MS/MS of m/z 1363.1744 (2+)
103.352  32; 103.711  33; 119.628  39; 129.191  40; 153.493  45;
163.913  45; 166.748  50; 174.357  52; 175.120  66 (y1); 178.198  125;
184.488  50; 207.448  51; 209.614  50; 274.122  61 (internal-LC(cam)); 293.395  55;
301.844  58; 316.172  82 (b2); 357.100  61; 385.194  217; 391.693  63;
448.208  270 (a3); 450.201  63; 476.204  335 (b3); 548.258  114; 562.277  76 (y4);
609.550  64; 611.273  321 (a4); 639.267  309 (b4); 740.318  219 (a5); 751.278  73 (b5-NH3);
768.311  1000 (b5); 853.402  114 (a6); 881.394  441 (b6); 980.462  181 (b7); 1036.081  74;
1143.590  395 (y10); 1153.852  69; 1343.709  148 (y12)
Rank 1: (itraq4)-GNC(cam)YELVSTVDTVPVQSAVLC(cam)NR
Certainty: probable
Chemical formula: C112[13C]3H189N32[15N]O39S2
Error: +0.4 ppm
Explained intensity: 74%
Backbone bonds with an ion: 10 of 22
Taxon: Mus musculus

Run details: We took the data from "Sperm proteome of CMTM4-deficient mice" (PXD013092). This sample is of Mus musculus origin. Sample details: material: sperm; itraq mix: Cmtm4 knockout and wild type. The protein sample was treated with trypsin for digestion. The spectra were recorded on Q Exactive.